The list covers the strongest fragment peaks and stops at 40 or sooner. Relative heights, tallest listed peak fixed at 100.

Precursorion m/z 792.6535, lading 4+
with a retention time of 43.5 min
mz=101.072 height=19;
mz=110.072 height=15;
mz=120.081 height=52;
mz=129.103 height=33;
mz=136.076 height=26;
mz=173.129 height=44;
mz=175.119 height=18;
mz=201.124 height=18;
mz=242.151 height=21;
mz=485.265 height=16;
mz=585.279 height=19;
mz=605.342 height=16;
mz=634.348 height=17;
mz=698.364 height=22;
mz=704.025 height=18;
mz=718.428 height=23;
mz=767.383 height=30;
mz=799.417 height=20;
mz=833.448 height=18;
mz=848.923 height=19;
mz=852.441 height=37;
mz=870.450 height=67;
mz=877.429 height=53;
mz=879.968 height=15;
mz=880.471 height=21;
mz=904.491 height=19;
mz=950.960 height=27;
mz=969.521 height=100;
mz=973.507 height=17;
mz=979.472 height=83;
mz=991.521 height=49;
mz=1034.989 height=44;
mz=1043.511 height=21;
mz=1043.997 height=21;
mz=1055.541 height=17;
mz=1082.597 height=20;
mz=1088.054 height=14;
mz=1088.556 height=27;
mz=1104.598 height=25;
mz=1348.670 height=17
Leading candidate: ANVHYITAVLQGFGYNADELSADLSQSKR (prob. 99%)
Mods: none | Chemical formula: C139H215N39O46 | Precursor mass error: +5.2 ppm | Backbone bonds with an ion: 19 of 28 | Protein's organism: Nitratidesulfovibrio vulgaris | Observed mass: 3166.585 Da | Order taken from the database: A1-Y5, N16-A17, D18-E19, S25-K28
Assignments:
mz=101.072 height=19 id=Q immonium;
mz=110.072 height=15 id=H immonium;
mz=120.081 height=52 id=F immonium;
mz=129.103 height=33 id=unassigned;
mz=136.076 height=26 id=Y immonium;
mz=173.129 height=44 id=internal LS-CO;
mz=175.119 height=18 id=y1+;
mz=201.124 height=18 id=internal LS;
mz=242.151 height=21 id=internal LQ;
mz=485.265 height=16 id=b9++;
mz=585.279 height=19 id=b5+;
mz=605.342 height=16 id=y5+;
mz=634.348 height=17 id=b12++;
mz=698.364 height=22 id=b6+;
mz=704.025 height=18 id=unassigned;
mz=718.428 height=23 id=y6+;
mz=767.383 height=30 id=y14++;
mz=799.417 height=20 id=b7+;
mz=833.448 height=18 id=y7+;
mz=848.923 height=19 id=y15++;
mz=852.441 height=37 id=b8-H2O+;
mz=870.450 height=67 id=b8+;
mz=877.429 height=53 id=y16++;
mz=879.968 height=15 id=unassigned;
mz=880.471 height=21 id=unassigned;
mz=904.491 height=19 id=y8+;
mz=950.960 height=27 id=y17++;
mz=969.521 height=100 id=b9+;
mz=973.507 height=17 id=y9-H2O+;
mz=979.472 height=83 id=y18++;
mz=991.521 height=49 id=y9+;
mz=1034.989 height=44 id=y19-NH3++;
mz=1043.511 height=21 id=y19++;
mz=1043.997 height=21 id=unassigned;
mz=1055.541 height=17 id=unassigned;
mz=1082.597 height=20 id=b10+;
mz=1088.054 height=14 id=unassigned;
mz=1088.556 height=27 id=unassigned;
mz=1104.598 height=25 id=y10+;
mz=1348.670 height=17 id=y12+

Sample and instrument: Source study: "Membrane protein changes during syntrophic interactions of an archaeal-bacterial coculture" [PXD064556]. Species in the dataset: Nitratidesulfovibrio vulgaris str. Hildenborough and Methanococcus maripaludis S2. Experimental condition: material: whole cells; medium: CCMA medium, anaerobic, 37 °C; time: stationary phase. Digestion enzyme: trypsin. The spectra come from Orbitrap Exploris 480, and fragmentation was by HCD.